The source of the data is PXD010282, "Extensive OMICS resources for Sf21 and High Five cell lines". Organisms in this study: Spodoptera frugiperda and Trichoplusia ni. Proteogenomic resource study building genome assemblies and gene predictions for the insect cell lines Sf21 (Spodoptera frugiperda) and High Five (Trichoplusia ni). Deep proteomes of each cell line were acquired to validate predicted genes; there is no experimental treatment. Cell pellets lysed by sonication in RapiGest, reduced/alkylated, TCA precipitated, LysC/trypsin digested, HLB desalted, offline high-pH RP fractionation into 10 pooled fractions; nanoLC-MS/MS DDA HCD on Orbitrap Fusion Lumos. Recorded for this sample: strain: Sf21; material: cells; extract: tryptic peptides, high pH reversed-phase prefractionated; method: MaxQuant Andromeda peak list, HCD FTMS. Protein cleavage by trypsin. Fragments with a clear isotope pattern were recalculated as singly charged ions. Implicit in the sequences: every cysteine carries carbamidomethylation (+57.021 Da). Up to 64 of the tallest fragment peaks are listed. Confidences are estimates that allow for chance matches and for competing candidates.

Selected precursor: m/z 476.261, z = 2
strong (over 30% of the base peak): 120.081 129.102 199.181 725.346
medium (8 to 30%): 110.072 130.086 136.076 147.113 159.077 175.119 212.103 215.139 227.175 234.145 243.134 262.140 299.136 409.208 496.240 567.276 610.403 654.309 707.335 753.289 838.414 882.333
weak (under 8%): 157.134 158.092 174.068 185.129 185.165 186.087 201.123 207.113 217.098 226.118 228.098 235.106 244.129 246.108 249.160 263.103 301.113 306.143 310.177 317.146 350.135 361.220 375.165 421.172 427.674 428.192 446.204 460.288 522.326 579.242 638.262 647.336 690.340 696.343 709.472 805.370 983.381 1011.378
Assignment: IIASASFDK
ID confidence: firm, 99%
Modified residues: none | Chemical formula: C43H70N10O14 | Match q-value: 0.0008 | Neutral mass: 950.507 Da | Order not shown by the fragments: none
Explained peaks:
y1: 147.113
y2: 262.140
y3: 409.208
y4: 496.240
y5: 567.276
y6: 654.309
y7: 725.346
b2: 227.175
y1-H2O: 129.102
y1-NH3: 130.086
y2-H2O: 244.129
y7-H2O: 707.335
a2: 199.181
int IA-CO: 157.134
int AS: 159.077
int IA: 185.129
int SF-CO: 207.113
int SF-H2O: 217.098
int SAS-H2O: 228.098
int SF: 235.106
int SAS: 246.108
int FD: 263.103
int ASF: 306.143
int ASAS: 317.146
int SFD: 350.135
int ASFD: 421.172
immonium F: 120.081